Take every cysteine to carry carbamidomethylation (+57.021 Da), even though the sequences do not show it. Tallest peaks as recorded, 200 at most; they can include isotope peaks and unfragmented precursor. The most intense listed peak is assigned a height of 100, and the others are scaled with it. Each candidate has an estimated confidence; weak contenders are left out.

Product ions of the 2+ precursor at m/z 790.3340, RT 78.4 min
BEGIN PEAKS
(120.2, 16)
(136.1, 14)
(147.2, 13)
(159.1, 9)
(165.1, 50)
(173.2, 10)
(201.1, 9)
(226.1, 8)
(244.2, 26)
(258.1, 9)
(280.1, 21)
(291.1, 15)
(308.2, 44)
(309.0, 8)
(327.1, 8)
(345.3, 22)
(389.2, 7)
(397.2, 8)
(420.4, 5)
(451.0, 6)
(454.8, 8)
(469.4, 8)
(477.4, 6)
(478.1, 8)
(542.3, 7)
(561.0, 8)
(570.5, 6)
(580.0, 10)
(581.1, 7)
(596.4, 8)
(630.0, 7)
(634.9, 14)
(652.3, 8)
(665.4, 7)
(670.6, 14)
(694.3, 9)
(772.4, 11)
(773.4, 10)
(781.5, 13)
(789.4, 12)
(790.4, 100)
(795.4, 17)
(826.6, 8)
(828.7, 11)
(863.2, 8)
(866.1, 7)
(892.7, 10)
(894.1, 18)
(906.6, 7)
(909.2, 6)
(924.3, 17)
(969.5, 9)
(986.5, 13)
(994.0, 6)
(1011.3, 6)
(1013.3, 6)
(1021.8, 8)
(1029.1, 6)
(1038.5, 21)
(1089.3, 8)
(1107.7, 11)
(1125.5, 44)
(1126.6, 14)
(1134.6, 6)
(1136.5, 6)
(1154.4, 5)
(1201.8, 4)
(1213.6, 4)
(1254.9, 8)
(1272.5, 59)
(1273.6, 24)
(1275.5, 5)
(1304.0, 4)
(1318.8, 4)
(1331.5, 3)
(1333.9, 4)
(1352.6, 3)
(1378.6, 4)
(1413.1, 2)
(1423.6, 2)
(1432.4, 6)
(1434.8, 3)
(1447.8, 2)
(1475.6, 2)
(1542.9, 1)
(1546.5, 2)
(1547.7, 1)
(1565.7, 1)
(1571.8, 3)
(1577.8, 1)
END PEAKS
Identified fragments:
ion	m/z
y(1) +K	147.2
y(2) +P	244.2
y(3) +T	345.3
y(7)	795.4
y(9) +NE	1038.5
y(10) +S	1125.5
y(11) +F	1272.5
b(2) +FC	308.2
b(4) +FS	542.3
y(2)-H2O	226.1
b(8)-NH3	986.5
a(2)	280.1
prec-H2O(2+)	781.5
y(10) 13C	1126.6
y(11) 13C	1273.6
Rank 1: FCFSNEMSTMTPK
Reliability: 0.99
PTMs: only the fixed ones; Formula: C67H102N16O22S3; Intensity explained: 34%; Backbone bonds with an ion: 7 of 12; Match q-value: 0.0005; Source protein: Transmembrane emp24 domain-containing protein 2 isoform X1 (tmed2, A0A8M9Q5S5); Residues: 92-104; Organism: Danio rerio; Neutral mass: 1578.653 Da

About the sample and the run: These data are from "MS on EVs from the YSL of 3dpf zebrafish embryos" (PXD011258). Organism: Danio rerio. Sample conditions: material: extracellular vesicles. Digestion: trypsin. Instrument: LTQ Orbitrap; fragmentation: HCD. Expect fragment mass errors of up to 0.5 m/z.